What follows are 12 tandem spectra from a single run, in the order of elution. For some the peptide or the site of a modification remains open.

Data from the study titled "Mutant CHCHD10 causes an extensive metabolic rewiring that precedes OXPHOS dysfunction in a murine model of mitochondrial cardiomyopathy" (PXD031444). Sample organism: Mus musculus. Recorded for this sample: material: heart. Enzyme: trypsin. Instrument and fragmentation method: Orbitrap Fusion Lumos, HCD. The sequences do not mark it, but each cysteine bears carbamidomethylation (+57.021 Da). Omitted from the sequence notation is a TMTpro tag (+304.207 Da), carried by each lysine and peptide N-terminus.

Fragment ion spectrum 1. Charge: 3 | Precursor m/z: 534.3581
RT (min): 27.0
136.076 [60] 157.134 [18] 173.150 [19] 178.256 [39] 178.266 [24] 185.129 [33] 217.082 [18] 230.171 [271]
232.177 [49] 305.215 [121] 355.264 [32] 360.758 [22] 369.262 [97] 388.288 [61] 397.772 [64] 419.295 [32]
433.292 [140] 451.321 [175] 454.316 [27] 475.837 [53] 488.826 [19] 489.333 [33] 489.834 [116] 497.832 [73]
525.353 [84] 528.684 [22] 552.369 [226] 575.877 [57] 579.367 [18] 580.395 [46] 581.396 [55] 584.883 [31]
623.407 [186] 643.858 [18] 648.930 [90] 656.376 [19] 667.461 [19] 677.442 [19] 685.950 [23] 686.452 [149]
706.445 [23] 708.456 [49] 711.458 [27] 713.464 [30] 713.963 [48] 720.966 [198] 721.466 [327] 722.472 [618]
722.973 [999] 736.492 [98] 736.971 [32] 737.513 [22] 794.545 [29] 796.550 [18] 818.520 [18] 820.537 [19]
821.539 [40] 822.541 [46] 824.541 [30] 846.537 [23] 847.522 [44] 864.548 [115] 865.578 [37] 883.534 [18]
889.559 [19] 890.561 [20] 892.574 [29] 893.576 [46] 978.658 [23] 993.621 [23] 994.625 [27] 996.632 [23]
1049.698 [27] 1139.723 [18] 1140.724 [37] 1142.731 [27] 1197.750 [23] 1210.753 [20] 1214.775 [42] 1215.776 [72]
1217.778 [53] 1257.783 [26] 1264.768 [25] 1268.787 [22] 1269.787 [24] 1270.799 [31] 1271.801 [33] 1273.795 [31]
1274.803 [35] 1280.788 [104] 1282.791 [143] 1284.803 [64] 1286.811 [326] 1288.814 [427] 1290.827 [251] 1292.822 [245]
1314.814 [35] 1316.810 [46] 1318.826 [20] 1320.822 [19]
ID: KGLAATK
ID confidence: 0.40
Not ruled out: KGLATAK 0.20
These differ by one swap of neighbours.
Ion assignments (top candidate):
- 305.215: cleaved tag
- 369.262: b1++
- 397.772: b2++
- 451.321: y1
- 454.316: b3++
- 489.834: b4++
- 525.353: b5++
- 528.684: precursor-NH3+++
- 552.369: y2
- 575.877: b6++
- 623.407: y3
- 737.513: b1
- 794.545: b2
- 846.537: y6-H2O
- 847.522: y6-NH3
- 864.548: y6
- 978.658: b4
- 1049.698: b5

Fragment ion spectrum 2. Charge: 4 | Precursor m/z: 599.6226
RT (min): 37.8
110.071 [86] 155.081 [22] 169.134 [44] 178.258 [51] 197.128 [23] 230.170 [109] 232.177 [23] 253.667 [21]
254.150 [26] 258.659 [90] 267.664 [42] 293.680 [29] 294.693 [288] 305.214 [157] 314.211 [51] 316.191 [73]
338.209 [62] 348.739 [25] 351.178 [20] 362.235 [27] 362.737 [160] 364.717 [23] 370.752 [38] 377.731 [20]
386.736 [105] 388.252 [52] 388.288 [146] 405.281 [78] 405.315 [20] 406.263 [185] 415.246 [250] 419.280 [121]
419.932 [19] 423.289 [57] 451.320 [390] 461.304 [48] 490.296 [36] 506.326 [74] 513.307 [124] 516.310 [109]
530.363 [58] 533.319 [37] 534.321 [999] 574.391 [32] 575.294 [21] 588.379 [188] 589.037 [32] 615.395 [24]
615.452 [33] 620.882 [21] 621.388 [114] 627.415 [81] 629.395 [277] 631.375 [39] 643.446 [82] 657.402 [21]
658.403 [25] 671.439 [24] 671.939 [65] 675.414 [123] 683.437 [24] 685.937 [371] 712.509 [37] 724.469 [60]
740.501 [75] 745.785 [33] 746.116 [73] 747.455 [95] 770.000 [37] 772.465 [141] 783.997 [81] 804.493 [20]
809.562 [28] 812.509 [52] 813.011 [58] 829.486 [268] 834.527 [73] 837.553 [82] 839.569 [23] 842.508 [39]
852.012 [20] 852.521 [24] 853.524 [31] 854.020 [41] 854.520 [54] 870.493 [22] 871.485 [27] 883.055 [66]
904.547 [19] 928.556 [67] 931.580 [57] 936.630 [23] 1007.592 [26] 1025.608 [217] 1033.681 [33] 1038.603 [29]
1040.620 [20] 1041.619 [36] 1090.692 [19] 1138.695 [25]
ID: TQPPPKLPVGPSHK
ID confidence: 0.99
Taxon: Mus musculus
Ion assignments:
- 110.071: imm(H)
- 155.081: internal-GP
- 169.134: internal-PV-CO
- 197.128: internal-PV
- 254.150: internal-PVG
- 294.693: y2++
- 305.214: cleaved tag
- 338.209: y3++
- 377.731: y4-H2O++
- 386.736: y4++
- 406.263: b1
- 415.246: y5++
- 451.320: y1
- 506.326: a2
- 513.307: y7++
- 516.310: b2-H2O
- 530.363: internal-PK
- 534.321: b2
- 575.294: internal-PVGPSH
- 588.379: y2
- 589.037: y11+++
- 620.882: b6-NH3++
- 621.388: y12+++
- 627.415: internal-PPK
- 629.395: b6++
- 631.375: b3
- 643.446: internal-PKL
- 657.402: y3-H2O
- 675.414: y3
- 685.937: b7++
- 724.469: internal-PPPK
- 740.501: internal-PPKL
- 772.465: y4
- 783.997: b9++
- 812.509: b10++
- 813.011: b10++ iso1
- 829.486: y5
- 834.527: y10++
- 837.553: internal-PPPKL
- 839.569: internal-PKLPV
- 852.521: b11-NH3++
- 883.055: y11++
- 904.547: b12++
- 928.556: y6
- 931.580: y12++
- 1007.592: y7-H2O
- 1025.608: y7
- 1138.695: y8

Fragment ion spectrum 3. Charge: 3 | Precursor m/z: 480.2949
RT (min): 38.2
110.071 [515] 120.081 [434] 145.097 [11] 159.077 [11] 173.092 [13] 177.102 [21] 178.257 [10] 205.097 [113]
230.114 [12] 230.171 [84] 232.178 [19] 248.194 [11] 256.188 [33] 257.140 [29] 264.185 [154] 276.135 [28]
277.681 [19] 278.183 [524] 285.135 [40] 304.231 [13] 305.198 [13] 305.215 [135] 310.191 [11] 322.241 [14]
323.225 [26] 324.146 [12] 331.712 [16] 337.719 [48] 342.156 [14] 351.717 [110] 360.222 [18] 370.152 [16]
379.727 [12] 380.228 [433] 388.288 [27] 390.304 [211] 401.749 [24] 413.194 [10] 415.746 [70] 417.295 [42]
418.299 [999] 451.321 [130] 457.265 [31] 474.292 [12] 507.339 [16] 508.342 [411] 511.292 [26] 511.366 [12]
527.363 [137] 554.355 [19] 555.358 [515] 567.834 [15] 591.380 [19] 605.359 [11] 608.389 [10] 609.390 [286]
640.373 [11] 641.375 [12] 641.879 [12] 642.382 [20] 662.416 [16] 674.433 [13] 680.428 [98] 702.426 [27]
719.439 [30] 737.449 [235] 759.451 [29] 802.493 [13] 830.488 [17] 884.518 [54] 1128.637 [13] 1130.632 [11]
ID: IHFGATGK
ID confidence: 0.99
Ion assignments:
- 110.071: imm(H)
- 120.081: imm(F)
- 145.097: internal-AT-CO
- 159.077: internal-TG
- 173.092: internal-AT
- 177.102: internal-FG-CO
- 205.097: internal-FG
- 230.114: internal-GAT
- 257.140: internal-HF-CO
- 276.135: internal-FGA
- 278.183: b2++
- 285.135: internal-HF
- 305.198: y3++
- 305.215: cleaved tag
- 331.712: y4-H2O++
- 342.156: internal-HFG
- 351.717: b3++
- 360.222: y5-H2O++
- 380.228: b4++
- 390.304: a1
- 413.194: internal-HFGA
- 415.746: b5++
- 418.299: b1
- 451.321: y1
- 457.265: b6-H2O++
- 474.292: precursor-H2O+++
- 508.342: y2
- 511.292: y7++
- 527.363: a2
- 555.358: b2
- 591.380: y3-H2O
- 609.390: y3
- 662.416: y4-H2O
- 674.433: a3
- 680.428: y4
- 702.426: b3
- 719.439: y5-H2O
- 737.449: y5
- 759.451: b4
- 802.493: a5
- 830.488: b5
- 884.518: y6

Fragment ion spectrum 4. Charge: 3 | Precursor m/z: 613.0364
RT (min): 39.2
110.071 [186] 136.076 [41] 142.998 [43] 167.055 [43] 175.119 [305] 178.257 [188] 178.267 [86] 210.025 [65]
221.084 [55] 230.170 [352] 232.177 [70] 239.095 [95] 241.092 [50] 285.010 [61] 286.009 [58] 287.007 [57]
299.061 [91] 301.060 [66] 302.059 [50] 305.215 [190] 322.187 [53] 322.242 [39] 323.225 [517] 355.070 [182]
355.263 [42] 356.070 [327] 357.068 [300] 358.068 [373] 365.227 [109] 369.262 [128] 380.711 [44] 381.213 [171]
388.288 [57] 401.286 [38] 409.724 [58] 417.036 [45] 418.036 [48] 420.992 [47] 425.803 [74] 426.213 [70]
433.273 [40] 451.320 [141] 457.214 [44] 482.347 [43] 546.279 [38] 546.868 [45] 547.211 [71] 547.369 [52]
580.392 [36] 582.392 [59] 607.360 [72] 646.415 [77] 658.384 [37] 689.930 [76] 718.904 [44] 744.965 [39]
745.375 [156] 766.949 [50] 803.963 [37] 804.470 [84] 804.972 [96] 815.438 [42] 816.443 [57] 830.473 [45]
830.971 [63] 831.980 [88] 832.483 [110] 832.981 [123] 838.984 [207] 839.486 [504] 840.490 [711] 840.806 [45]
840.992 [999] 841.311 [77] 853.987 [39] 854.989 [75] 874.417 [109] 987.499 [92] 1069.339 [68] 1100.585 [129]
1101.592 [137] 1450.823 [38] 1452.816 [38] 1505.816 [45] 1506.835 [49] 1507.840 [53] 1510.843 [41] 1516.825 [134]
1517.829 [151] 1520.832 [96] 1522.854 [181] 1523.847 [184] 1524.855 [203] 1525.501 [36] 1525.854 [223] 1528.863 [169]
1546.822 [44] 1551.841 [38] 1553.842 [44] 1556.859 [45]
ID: KLLEAQSHFR
ID confidence: 0.90
Taxon: Mus musculus
Ion assignments:
- 110.071: imm(H)
- 175.119: y1
- 305.215: cleaved tag
- 322.187: y2
- 369.262: b1++
- 425.803: b2++
- 482.347: b3++
- 546.279: y4
- 546.868: b4++
- 547.369: b4++ iso1
- 607.360: precursor-NH3+++
- 646.415: b6++
- 689.930: b7++
- 745.375: y6
- 874.417: y7
- 987.499: y8
- 1100.585: y9
- 1101.592: y9 iso1

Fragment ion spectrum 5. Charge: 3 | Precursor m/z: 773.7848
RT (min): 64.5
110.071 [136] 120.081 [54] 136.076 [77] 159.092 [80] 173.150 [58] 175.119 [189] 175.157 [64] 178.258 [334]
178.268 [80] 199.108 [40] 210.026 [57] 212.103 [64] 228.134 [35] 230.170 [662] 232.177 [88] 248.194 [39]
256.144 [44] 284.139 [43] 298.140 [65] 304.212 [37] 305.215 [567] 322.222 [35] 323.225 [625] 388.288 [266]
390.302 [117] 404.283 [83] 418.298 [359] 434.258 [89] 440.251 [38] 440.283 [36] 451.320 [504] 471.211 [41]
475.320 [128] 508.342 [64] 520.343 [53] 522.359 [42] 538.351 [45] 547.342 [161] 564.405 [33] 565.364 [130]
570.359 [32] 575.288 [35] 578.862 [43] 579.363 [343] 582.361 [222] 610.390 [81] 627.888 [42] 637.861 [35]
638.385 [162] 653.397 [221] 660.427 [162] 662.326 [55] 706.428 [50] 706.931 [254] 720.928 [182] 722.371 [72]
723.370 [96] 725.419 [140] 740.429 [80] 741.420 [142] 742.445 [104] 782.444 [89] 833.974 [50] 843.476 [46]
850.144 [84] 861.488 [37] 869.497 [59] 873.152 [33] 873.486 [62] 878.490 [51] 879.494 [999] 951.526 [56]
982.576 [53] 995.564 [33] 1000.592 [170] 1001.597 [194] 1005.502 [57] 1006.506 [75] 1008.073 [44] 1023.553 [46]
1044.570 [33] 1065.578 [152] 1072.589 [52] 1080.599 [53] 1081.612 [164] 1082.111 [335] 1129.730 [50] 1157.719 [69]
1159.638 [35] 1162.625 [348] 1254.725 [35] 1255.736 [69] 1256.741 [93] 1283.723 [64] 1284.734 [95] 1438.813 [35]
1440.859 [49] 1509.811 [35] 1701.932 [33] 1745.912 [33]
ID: LGYSKPWPEAMK
ID confidence: 0.99
Taxon: Mus musculus
Ion assignments:
- 136.076: imm(Y)
- 159.092: imm(W)
- 298.140: internal-PEA
- 305.215: cleaved tag
- 390.302: a1
- 418.298: b1
- 440.251: y5++
- 451.320: y1
- 475.320: b2
- 570.359: b5-H2O++
- 579.363: b5++
- 582.361: y2
- 610.390: a3
- 627.888: b6++
- 638.385: b3
- 653.397: y3
- 720.928: b7++
- 725.419: b4
- 740.429: internal-GYSK
- 782.444: y4
- 833.974: b9++
- 861.488: y5-H2O
- 869.497: b10++
- 879.494: y5
- 951.526: y11++
- 1065.578: y6
- 1129.730: a5
- 1157.719: b5
- 1162.625: y7
- 1440.859: b7

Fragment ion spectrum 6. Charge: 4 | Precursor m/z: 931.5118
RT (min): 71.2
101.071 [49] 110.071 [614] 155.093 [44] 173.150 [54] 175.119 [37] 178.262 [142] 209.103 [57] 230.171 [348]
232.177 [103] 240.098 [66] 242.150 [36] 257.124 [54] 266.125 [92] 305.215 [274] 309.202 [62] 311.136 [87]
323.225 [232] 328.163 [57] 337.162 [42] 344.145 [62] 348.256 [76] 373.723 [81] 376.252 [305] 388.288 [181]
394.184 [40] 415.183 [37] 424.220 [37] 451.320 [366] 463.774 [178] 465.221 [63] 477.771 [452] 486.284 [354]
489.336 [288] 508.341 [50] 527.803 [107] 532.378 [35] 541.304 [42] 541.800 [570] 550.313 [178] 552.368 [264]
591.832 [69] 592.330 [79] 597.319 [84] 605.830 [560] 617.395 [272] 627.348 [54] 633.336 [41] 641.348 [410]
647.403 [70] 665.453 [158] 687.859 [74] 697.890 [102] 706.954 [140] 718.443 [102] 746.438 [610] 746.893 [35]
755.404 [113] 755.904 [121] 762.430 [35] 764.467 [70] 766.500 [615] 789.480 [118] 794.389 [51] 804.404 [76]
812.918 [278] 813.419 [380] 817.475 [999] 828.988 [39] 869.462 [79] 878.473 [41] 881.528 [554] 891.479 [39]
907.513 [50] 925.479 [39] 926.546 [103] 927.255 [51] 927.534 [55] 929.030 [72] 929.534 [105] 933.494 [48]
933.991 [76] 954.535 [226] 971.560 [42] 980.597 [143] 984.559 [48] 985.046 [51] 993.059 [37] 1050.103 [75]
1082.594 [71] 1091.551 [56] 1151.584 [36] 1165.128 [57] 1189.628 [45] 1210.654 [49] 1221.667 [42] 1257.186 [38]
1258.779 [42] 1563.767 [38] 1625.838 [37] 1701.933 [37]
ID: ALQEAHQQTLDDLQAEEDKVNSLSK
ID confidence: 0.90
Taxon: Mus musculus
Ion assignments:
- 101.071: imm(Q)
- 110.071: imm(H)
- 305.215: cleaved tag
- 337.162: internal-AHQ
- 344.145: internal-LDD
- 348.256: a1
- 376.252: b1
- 394.184: internal-HQQ
- 451.320: y1
- 465.221: internal-AHQQ
- 477.771: b6++
- 489.336: b2
- 541.800: b7++
- 597.319: b8-NH3++
- 605.830: b8++
- 617.395: b3
- 647.403: internal-DKV
- 718.443: a4
- 746.438: b4
- 789.480: a5
- 817.475: b5
- 926.546: a6
- 927.255: precursor-NH3++++
- 954.535: b6
- 1082.594: b7
- 1210.654: b8
- 1257.186: y17++

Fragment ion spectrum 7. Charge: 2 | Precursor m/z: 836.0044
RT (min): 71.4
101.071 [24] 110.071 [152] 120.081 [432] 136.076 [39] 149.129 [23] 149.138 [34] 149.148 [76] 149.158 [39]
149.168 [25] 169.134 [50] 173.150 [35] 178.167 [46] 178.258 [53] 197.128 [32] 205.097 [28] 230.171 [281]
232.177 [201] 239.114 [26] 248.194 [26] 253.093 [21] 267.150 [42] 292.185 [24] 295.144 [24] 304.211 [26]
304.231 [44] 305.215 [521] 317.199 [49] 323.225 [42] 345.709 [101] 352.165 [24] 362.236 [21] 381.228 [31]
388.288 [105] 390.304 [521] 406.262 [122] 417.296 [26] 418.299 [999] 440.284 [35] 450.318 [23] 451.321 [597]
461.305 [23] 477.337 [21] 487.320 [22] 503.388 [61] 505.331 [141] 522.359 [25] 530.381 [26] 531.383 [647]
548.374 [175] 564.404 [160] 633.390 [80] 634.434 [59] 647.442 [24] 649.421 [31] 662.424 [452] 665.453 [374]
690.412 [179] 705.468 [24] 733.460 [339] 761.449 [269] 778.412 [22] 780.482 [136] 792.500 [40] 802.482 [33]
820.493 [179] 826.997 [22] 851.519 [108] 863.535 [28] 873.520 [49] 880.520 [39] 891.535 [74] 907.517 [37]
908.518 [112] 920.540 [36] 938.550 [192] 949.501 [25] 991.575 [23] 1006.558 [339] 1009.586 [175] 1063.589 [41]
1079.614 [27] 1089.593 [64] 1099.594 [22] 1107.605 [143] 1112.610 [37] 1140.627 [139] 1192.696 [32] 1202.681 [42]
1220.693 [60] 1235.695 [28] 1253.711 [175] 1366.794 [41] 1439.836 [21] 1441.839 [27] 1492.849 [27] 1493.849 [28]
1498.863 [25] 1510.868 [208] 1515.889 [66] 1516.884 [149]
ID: ILMASADTLK
ID confidence: 0.99
Taxon: Mus musculus
Ion assignments:
- 305.215: cleaved tag
- 390.304: a1
- 418.299: b1
- 451.321: y1
- 503.388: a2
- 531.383: b2
- 564.404: y2
- 634.434: a3
- 647.442: y3-H2O
- 662.424: b3
- 665.453: y3
- 705.468: a4
- 733.460: b4
- 780.482: y4
- 792.500: a5
- 802.482: b5-H2O
- 820.493: b5
- 826.997: precursor-H2O++
- 851.519: y5
- 863.535: a6
- 873.520: b6-H2O
- 891.535: b6
- 920.540: y6-H2O
- 938.550: y6
- 991.575: y7-H2O
- 1006.558: b7
- 1009.586: y7
- 1079.614: a8
- 1089.593: b8-H2O
- 1107.605: b8
- 1140.627: y8
- 1192.696: a9
- 1202.681: b9-H2O
- 1220.693: b9
- 1235.695: y9-H2O
- 1253.711: y9

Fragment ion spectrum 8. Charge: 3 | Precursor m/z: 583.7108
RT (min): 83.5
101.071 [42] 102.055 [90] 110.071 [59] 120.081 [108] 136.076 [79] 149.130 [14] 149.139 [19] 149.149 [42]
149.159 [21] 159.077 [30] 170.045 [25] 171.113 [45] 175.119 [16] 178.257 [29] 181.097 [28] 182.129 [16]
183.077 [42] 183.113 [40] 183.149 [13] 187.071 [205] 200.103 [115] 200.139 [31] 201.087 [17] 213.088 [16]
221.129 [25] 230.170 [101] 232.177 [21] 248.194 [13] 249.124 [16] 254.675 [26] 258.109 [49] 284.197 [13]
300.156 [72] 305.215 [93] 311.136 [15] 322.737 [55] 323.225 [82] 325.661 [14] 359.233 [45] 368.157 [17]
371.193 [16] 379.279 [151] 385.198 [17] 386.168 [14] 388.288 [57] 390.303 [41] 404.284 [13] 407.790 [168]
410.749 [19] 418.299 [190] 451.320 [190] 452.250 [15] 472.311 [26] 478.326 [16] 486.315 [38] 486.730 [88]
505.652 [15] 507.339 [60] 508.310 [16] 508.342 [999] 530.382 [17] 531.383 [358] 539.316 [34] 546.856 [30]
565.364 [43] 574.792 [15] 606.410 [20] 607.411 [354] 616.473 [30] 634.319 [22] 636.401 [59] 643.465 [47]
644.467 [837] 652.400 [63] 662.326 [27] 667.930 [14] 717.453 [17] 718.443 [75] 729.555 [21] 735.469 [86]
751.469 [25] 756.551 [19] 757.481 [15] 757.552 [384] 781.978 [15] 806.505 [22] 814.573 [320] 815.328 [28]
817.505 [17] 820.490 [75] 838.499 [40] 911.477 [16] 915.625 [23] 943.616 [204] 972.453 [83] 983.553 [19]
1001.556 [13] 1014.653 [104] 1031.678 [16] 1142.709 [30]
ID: ILLLGEAQVGK
ID confidence: 0.99
Taxon: Mus musculus
Ion assignments:
- 101.071: imm(Q)
- 102.055: imm(E)
- 159.077: internal-GE-CO
- 171.113: internal-LG
- 183.077: internal-EA-H2O
- 187.071: internal-GE
- 200.103: internal-AQ
- 201.087: internal-EA
- 254.675: y2++
- 258.109: internal-GEA
- 284.197: internal-LLG
- 300.156: internal-LGE
- 305.215: cleaved tag
- 371.193: internal-LGEA
- 386.168: internal-GEAQ
- 390.303: a1
- 418.299: b1
- 451.320: y1
- 508.342: y2
- 531.383: b2
- 607.411: y3
- 616.473: a3
- 644.467: b3
- 718.443: y4-NH3
- 729.555: a4
- 735.469: y4
- 757.552: b4
- 806.505: y5
- 814.573: b5
- 915.625: a6
- 943.616: b6
- 1014.653: b7
- 1142.709: b8

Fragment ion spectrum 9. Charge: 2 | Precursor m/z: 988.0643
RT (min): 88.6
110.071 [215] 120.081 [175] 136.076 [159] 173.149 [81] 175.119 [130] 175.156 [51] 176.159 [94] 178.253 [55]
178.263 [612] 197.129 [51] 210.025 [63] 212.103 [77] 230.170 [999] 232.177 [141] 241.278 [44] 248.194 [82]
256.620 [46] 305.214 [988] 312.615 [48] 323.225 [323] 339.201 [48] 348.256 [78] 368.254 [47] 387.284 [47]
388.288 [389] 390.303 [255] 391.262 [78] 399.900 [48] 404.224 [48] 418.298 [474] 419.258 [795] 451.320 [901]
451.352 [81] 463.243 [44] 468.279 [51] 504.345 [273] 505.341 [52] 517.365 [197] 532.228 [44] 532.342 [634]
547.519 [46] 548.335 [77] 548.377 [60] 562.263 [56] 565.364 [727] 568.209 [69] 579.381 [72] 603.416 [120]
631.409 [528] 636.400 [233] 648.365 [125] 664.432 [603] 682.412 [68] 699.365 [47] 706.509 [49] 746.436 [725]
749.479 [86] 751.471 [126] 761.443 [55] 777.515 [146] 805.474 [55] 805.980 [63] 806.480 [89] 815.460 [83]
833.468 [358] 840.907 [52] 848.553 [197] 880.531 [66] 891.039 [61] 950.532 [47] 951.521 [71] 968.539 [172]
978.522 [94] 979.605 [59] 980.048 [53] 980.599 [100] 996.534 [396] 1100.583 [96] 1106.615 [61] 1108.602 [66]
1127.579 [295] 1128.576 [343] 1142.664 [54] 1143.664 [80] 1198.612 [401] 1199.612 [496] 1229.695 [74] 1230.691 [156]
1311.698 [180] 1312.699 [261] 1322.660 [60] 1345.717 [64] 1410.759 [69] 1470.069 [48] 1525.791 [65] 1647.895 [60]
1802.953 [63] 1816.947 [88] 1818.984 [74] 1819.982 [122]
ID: NLVDSYMAIVNK
ID confidence: 0.99
Taxon: Mus musculus
Ion assignments:
- 136.076: imm(Y)
- 305.214: cleaved tag
- 391.262: a1
- 419.258: b1
- 451.320: y1
- 504.345: a2
- 532.342: b2
- 548.335: y2-NH3
- 565.364: y2
- 603.416: a3
- 631.409: b3
- 664.432: y3
- 746.436: b4
- 777.515: y4
- 805.474: a5
- 815.460: b5-H2O
- 833.468: b5
- 848.553: y5
- 968.539: a6
- 978.522: b6-H2O
- 996.534: b6
- 1127.579: b7
- 1128.576: b7 iso1
- 1142.664: y7
- 1198.612: b8
- 1199.612: b8 iso1
- 1229.695: y8
- 1311.698: b9
- 1312.699: b9 iso1
- 1410.759: b10

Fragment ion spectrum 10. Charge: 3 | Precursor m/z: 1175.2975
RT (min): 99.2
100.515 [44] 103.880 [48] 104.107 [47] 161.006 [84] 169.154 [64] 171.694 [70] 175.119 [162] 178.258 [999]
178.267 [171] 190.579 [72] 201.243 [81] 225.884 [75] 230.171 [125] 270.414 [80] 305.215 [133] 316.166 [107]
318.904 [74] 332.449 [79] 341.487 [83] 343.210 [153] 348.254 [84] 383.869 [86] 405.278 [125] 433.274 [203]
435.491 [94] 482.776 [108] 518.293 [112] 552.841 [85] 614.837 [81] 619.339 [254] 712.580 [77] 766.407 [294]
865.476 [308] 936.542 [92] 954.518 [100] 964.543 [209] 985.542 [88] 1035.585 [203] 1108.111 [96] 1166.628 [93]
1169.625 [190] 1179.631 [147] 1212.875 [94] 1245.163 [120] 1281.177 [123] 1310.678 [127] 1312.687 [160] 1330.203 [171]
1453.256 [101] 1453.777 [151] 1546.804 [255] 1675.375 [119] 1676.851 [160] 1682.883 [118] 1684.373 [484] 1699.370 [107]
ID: QGEFVVAMGSPFALQNTITSGIVSSAQRPAR
ID confidence: 0.90
Taxon: Mus musculus
Ion assignments:
- 175.119: y1
- 305.215: cleaved tag
- 316.166: internal-PFA
- 343.210: y3
- 405.278: a1
- 433.274: b1
- 614.837: y12++
- 619.339: b3
- 766.407: b4
- 865.476: b5
- 936.542: a6
- 954.518: y9-NH3
- 964.543: b6
- 985.542: y19++
- 1035.585: b7
- 1166.628: b8
- 1169.625: precursor-NH3+++
- 1179.631: y23++
- 1245.163: y24++
- 1310.678: b10
- 1312.687: y13-NH3
- 1330.203: y26++
- 1453.256: y28++
- 1675.375: b30++

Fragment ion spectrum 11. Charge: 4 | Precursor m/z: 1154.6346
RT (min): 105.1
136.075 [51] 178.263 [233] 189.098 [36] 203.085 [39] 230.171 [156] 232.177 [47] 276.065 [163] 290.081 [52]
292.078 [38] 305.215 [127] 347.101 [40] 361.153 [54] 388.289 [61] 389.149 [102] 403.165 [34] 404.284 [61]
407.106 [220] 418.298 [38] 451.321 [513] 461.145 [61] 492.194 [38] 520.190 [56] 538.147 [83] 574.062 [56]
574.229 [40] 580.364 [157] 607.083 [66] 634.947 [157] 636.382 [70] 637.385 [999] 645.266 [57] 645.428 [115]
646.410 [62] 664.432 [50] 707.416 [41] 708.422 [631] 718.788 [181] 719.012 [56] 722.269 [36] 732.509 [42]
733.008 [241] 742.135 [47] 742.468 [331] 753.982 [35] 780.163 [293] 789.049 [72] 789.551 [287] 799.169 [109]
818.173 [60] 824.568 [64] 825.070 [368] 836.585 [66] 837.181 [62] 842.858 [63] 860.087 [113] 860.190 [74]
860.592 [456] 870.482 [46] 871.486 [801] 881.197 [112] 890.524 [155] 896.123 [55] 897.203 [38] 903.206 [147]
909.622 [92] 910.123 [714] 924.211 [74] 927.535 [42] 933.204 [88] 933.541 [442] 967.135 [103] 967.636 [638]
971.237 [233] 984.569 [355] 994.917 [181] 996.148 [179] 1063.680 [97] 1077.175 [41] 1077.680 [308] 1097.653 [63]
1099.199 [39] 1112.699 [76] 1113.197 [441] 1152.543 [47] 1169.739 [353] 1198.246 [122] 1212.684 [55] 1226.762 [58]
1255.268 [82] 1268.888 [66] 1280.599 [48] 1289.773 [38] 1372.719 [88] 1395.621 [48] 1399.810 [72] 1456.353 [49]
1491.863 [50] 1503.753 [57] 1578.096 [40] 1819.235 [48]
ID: VKKPVIAAVNGYALGGGCELAMMCDIIYAGEK
ID confidence: 0.99
Taxon: Mus musculus
Ion assignments:
- 136.075: imm(Y)
- 203.085: internal-AM
- 276.065: internal-CD
- 290.081: internal-CE
- 292.078: internal-MC
- 305.215: cleaved tag
- 347.101: internal-GCE
- 389.149: internal-CDI
- 403.165: internal-CEL
- 404.284: b1
- 407.106: internal-MCD
- 451.321: y1
- 520.190: internal-MCDI
- 538.147: internal-MMCD
- 574.062: b8+++
- 580.364: y2
- 607.083: b9+++
- 634.947: b3++
- 637.385: y3
- 708.422: y4
- 733.008: b5++
- 742.135: b13+++
- 789.551: b6++
- 825.070: b7++
- 836.585: b2
- 860.592: b8++
- 871.486: y5
- 910.123: b9++
- 933.204: b19+++
- 967.135: b10++
- 984.569: y6
- 1097.653: y7
- 1112.699: b13++
- 1212.684: y8
- 1268.888: b3
- 1372.719: y9
- 1503.753: y10
- 1578.096: b6
- 1819.235: b9

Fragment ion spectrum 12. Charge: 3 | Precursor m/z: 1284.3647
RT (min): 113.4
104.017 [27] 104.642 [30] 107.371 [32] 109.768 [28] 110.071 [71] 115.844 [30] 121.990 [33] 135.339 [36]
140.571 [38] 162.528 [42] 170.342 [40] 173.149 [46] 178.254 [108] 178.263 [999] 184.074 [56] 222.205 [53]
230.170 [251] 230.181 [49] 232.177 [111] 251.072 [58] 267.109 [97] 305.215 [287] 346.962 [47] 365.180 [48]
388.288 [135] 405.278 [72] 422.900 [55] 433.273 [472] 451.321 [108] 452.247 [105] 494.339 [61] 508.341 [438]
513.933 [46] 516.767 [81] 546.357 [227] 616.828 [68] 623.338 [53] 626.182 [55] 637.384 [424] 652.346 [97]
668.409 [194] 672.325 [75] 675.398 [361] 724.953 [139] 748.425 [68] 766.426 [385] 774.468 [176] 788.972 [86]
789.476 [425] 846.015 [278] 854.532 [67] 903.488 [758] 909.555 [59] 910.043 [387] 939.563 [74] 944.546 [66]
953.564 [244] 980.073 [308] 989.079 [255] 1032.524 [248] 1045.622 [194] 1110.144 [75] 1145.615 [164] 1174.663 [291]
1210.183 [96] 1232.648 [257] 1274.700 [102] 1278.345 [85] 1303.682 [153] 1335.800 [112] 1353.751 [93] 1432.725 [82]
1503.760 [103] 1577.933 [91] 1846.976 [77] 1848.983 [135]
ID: QLEVEKLELQSALEEAEASLEHEEGK
ID confidence: 0.99
Taxon: Mus musculus
Ion assignments:
- 110.071: imm(H)
- 267.109: internal-EH
- 305.215: cleaved tag
- 405.278: a1
- 433.273: b1
- 451.321: y1
- 452.247: y5++
- 508.341: y2
- 516.767: y6++
- 546.357: b2
- 616.828: y8++
- 637.384: y3
- 652.346: y9++
- 668.409: b6++
- 675.398: b3
- 724.953: b7++
- 766.426: y4
- 774.468: b4
- 789.476: b8++
- 846.015: b9++
- 903.488: y5
- 910.043: b10++
- 953.564: b11++
- 980.073: b12-H2O++
- 989.079: b12++
- 1032.524: y6
- 1045.622: b13++
- 1110.144: b14++
- 1145.615: y7
- 1174.663: b15++
- 1210.183: b16++
- 1232.648: y8
- 1274.700: b17++
- 1303.682: y9
- 1353.751: b19++
- 1432.725: y10
- 1503.760: y11
- 1577.933: b8